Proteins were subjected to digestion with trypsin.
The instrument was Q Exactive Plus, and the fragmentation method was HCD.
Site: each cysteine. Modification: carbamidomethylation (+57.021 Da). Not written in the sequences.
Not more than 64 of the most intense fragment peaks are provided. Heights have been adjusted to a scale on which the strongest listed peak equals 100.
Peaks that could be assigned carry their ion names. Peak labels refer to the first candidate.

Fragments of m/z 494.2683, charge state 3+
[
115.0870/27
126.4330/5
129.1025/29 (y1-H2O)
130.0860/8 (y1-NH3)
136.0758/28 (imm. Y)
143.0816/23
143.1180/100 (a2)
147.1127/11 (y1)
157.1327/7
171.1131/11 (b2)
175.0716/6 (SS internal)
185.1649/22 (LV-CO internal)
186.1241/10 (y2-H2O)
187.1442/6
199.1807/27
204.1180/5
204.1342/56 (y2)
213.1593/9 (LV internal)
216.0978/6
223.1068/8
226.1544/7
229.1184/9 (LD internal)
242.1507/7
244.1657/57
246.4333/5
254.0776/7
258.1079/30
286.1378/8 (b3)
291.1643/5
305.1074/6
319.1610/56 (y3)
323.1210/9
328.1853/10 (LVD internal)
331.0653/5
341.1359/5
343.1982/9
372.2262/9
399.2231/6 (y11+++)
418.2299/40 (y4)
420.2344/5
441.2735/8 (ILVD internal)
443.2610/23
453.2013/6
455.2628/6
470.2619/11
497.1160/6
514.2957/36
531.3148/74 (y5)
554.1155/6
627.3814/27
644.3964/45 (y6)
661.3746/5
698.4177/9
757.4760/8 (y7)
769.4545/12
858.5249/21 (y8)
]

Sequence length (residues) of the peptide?
A total of 14 residues.

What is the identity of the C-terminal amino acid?
Lysine, K.

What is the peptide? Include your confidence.
GLDSSYTLILVDGK (very high)
Looks chimeric with: AADIVLQAAIAAGAPK/3 at m/z 493.96, with b2 143.0816, y2 244.1657, b3 258.1079, y4 372.2262, y5 443.2610, b5 470.2619, y6 514.2957, y7 627.3814, y8 698.4177, y9 769.4545